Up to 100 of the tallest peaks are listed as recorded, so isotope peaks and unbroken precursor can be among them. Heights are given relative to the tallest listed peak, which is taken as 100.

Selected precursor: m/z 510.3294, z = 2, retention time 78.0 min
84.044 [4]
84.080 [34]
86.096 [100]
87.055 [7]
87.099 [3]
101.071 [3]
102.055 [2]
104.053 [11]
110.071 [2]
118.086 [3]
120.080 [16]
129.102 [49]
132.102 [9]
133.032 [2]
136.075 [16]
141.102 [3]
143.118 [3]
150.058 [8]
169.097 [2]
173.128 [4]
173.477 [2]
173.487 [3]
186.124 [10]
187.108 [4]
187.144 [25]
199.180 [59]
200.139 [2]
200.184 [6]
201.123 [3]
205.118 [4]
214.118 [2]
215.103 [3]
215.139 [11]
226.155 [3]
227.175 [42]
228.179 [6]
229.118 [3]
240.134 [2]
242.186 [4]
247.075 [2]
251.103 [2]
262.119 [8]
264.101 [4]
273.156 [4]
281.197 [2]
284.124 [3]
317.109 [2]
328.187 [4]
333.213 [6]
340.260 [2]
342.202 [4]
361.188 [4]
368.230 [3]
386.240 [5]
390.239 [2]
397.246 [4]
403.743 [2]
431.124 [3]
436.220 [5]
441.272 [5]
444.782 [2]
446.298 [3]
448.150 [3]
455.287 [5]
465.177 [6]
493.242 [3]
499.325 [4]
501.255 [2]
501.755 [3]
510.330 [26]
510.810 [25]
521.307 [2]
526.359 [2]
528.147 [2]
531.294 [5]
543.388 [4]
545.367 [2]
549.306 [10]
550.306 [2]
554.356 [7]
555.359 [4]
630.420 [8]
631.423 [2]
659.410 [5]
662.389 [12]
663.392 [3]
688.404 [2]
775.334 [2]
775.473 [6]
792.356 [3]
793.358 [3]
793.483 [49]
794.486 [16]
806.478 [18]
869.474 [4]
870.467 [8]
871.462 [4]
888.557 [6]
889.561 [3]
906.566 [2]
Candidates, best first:
#1 LIYSGKLLL (99%)
Modified residues: none
Chemical formula: C50H86N10O12
Error: +1.5 ppm
Share of listed intensity explained: 55%
Backbone bonds with an ion: 7 of 8
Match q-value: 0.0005
Protein match: Homocysteine-responsive endoplasmic reticulum-resident ubiquitin-like domain member 1 protein (HERPUD1, Q15011)
Species: Homo sapiens
Residues the ladder does not order: G5-K6
What each peak is: 84.08 is immonium K-NH3, 86.10 is immonium L/I, 87.10 is immonium L/I isotope, 132.10 is y1, 136.08 is immonium Y, 186.12 is internal GK, 199.18 is a2, 200.18 is a2 isotope, 227.18 is b2, 228.18 is b2 isotope, 242.19 is internal KL, 251.10 is internal YS, 273.16 is internal SGK, 340.26 is y3-H2O, 386.24 is internal SGKL, 390.24 is b3, 397.25 is y7^2+, 436.22 is internal YSGK, 444.78 is b8^2+, 510.33 is precursor^2+, 526.36 is y5-NH3, 543.39 is y5, 630.42 is y6, 631.42 is y6 isotope, 662.39 is b6, 663.39 is b6 isotope, 775.47 is b7, 793.48 is y7, 794.49 is y7 isotope, 888.56 is b8, 889.56 is b8 isotope, 906.57 is y8
Probably co-isolated: TLFNVIKSV [z=2] - 118.09 is y1, 205.12 is y2, 215.14 is b2, 333.21 is y3, 446.30 is y4, 545.37 is y5, 659.41 is y6, 688.40 is b6, 806.48 is y7

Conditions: The sample material stems from Homo sapiens. Experimental condition: run type: fraction series; strain: SK-N-MC expressing HLA-A*02:01; material: cells; health: Ewing sarcoma; treatment: interferon gamma; dose: 100 IU/mL; time: 24 h; extract: HLA class I peptides (bb7.2 immunoprecipitation); fraction: 10. Keep in mind that nobody digested this sample with a protease before measuring it. Acquisition details: instrument Orbitrap Fusion, fragmentation HCD.